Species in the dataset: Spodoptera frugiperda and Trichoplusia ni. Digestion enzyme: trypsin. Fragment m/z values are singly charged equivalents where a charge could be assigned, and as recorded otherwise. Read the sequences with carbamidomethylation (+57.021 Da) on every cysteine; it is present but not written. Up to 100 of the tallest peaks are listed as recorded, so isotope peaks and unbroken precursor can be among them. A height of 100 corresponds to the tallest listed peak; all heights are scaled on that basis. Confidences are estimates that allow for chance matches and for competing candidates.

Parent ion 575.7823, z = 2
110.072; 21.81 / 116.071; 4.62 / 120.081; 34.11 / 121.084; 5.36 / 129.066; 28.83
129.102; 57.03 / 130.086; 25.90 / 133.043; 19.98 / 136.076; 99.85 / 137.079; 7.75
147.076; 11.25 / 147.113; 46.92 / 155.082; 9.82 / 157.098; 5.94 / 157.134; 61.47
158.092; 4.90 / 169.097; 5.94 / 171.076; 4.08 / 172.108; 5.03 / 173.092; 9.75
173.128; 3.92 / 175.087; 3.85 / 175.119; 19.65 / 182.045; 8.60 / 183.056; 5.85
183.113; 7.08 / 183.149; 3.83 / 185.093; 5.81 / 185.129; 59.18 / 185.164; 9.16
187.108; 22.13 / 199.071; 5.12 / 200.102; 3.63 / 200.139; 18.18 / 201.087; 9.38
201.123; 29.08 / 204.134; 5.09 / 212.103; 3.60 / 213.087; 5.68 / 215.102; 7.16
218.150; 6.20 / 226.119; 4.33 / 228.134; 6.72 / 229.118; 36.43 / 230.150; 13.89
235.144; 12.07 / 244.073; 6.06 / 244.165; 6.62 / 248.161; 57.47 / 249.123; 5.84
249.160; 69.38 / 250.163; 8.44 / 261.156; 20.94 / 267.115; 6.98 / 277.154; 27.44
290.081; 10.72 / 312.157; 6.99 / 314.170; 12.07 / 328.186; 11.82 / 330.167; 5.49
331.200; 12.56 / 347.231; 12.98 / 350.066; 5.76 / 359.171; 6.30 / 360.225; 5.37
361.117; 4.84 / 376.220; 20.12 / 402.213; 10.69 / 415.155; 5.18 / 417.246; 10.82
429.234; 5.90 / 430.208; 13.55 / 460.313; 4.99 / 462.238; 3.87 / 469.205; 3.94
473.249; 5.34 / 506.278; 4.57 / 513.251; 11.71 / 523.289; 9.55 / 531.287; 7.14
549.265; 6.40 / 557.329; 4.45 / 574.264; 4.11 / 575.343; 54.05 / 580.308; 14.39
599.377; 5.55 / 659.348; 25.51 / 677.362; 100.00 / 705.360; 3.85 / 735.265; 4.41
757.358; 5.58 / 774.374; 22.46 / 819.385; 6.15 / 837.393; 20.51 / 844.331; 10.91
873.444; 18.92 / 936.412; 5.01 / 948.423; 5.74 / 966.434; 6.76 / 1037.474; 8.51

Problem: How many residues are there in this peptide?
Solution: Length: 11 residues.

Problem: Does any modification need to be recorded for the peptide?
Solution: No, none.

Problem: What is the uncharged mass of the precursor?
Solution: 1149.550 Da [(m/z − 1.00728) × 2].

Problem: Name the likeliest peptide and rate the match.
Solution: LAECPGFGATK
ID confidence: 99%

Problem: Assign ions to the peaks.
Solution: y7 at 677.36, a2 at 157.13, b2 at 185.13, y2 at 248.16, y1-H2O at 129.10, y1 at 147.11, imm. F at 120.08, y1-NH3 at 130.09, y7-H2O at 659.35, y8 at 837.39, y4 at 376.22, imm. C(cam) at 133.04, y6 at 580.31, y2-H2O at 230.15, internal PGFGA at 430.21, b3 at 314.17, y5 at 523.29, y10 at 1037.47, y9 at 966.43, internal PGFG at 359.17, y8-H2O at 819.39, y9-H2O at 948.42, imm. F isotope at 121.08, internal AEC at 361.12

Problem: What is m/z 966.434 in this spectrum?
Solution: The signal at m/z 966.434 is annotated y9: the last 9 residues (ECPGFGATK), charge 1+.